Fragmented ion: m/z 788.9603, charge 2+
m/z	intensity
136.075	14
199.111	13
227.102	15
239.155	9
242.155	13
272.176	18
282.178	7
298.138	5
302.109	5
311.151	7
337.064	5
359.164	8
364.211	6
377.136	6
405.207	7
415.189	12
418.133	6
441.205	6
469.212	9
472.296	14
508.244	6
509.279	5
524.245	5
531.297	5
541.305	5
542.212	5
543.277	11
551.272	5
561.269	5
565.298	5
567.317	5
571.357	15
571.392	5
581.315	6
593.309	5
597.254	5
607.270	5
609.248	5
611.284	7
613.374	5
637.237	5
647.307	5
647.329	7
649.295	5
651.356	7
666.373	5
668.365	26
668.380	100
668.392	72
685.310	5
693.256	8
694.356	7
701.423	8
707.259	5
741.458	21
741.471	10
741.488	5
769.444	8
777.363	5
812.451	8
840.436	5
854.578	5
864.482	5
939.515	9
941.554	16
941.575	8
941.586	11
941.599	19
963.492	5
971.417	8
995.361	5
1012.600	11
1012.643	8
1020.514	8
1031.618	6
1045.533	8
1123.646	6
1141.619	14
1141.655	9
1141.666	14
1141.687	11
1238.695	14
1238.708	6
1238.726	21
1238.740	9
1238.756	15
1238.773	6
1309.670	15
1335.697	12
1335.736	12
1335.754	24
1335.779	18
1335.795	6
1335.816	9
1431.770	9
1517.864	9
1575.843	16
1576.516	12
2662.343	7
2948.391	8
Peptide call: LQPPEASIAVVSIPR 0.99
Molecular formula: C71H121N19O21
Calculated monoisotopic mass: 1575.8984 Da
Error: +4.8 ppm
Explained intensity: 23%
Protein: Amino acid transporter heavy chain SLC3A2 (SLC3A2, P08195)
Protein positions: 3-17
Observed mass: 1575.906 Da
Fragment ions:
272.176  y2
472.296  y4
571.357  y5
741.458  y7
941.575  y9
1012.600  y10
1141.655  y11
1238.708  y12
1335.754  y13
668.380  y13(2+)
565.298  b5
1123.646  y11-18
298.138  int. PEA

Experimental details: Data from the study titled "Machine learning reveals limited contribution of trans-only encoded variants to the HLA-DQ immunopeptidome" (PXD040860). Sample from Homo sapiens. Experimental condition: run type: fraction series; strain: IHW09043; material: HLA-homozygous B lymphoblastoid cells; medium: RPMI with 15% fetal bovine serum and sodium pyruvate; extract: HLA-DQ-bound peptides (SPVL3 antibody affinity eluate); fraction: RP-HPLC fraction 22. Peptides analyzed as is, no protease digest. The mass spectrometer used for acquisition was TripleTOF 5600.